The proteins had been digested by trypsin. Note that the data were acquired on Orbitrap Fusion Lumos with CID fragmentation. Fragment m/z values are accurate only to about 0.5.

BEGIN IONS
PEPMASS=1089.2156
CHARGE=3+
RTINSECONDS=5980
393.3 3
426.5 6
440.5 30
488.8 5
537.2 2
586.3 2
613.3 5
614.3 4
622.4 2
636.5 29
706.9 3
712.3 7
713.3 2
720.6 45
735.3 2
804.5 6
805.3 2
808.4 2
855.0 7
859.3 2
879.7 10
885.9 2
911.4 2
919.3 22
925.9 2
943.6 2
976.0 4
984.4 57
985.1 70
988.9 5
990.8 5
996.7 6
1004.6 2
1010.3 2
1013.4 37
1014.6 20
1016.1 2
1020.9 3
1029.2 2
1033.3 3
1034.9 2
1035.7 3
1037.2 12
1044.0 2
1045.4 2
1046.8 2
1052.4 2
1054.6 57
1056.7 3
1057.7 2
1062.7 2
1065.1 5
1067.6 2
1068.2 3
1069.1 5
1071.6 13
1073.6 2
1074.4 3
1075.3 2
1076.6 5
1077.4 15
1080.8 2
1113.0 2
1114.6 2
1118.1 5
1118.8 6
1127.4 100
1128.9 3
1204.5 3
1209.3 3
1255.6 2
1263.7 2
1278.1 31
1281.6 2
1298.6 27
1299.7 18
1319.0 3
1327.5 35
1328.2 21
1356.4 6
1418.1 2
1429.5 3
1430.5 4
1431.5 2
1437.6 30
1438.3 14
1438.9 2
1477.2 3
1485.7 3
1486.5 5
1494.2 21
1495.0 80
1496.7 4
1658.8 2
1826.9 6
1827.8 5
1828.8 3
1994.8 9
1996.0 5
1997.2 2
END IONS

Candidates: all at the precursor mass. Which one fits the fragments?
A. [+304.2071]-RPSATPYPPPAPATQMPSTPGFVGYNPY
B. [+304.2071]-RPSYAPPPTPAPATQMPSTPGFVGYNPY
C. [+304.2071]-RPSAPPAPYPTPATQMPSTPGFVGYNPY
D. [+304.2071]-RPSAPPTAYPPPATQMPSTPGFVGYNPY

Choose B, [+304.2071]-RPSYAPPPTPAPATQMPSTPGFVGYNPY. The b and y ions that match come to 26 for A, 32 for B, 23 for C and 23 for D.

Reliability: 99%
Marked peaks: 393.3 = y3, 613.3 = y5, 712.3 = y6, 1013.4 = y9, 1114.6 = y10, 1298.6 = y12, 1658.8 = y15, 1826.9 = y17, 1994.8 = y19, 808.4 = b4, 879.7 = b5, 440.5 = b5++, 488.8 = b6++, 1073.6 = b7, 636.5 = b9++, 720.6 = b11++, 804.5 = b13++, 855.0 = b14++, 919.3 = b15++, 984.4 = b16++, 1033.3 = b17++, 1076.6 = b18++, 1127.4 = b19++, 1278.1 = b22++, 1327.5 = b23++, 1437.6 = b25++, 1494.2 = b26++, 713.3 = y6 isotope, 1014.6 = y9 isotope, 1299.7 = y12 isotope, 1827.8 = y17 isotope, 1996.0 = y19 isotope